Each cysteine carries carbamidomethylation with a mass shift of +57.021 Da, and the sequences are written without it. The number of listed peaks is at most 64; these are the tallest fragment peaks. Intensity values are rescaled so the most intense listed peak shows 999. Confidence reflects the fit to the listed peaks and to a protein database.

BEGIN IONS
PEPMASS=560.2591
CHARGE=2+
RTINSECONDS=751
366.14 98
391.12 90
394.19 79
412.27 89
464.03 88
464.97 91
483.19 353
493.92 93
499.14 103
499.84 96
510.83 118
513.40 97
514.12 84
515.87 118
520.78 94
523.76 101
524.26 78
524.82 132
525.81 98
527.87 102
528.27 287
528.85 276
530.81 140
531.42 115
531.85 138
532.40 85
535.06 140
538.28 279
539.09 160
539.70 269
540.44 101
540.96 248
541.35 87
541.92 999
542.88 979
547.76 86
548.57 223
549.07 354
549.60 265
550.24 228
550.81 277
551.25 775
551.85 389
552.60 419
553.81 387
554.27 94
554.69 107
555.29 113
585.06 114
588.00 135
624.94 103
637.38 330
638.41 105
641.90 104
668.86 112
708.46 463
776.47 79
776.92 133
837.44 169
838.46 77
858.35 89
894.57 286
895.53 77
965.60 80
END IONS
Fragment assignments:
y3: 391.12
y4: 538.28
y5: 637.38
y6: 708.46
y7: 837.44
y8: 894.57
y9: 965.60
b5: 412.27
b9: 858.35
b5-H2O: 394.19
b6 or y9^2: 483.19
precursor-H2O^2: 551.25
y5 M+1: 638.41
y7 M+1: 838.46
y8 M+1: 895.53
ID: GPAGEAVM[Oxidation]ESR
Posterior probability: 99%
Theoretical neutral mass: 1118.5026 Da
Error: +0.9 ppm
Explained intensity: 26%
Bonds covered: 8 of 10
Protein: Microprocessor complex subunit DGCR8 (DGCR8, Q8WYQ5)
Location: 13-23
Measured neutral mass: 1118.504 Da
Termini: one end was not made by the enzyme
Order not fixed by the main ion series: G1-P2, S10-R11

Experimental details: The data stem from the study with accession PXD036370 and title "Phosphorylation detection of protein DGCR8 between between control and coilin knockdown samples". The sample was taken from Homo sapiens. The study identifies and quantifies phosphorylated peptides of the protein DGCR8 in control cells and in cells with coilin knocked down. DGCR8 was isolated as a band on an SDS-PAGE gel, digested in the gel and analysed by LC-MS/MS. There is one run per condition. The sample: material: DGCR8 protein gel band; genotype: coilin knockdown; extract: in-gel tryptic digest. enzyme=trypsin. Fragmentation was carried out by CID, with Orbitrap Fusion as the instrument. The fragment scans are low resolution (about ±0.5 m/z).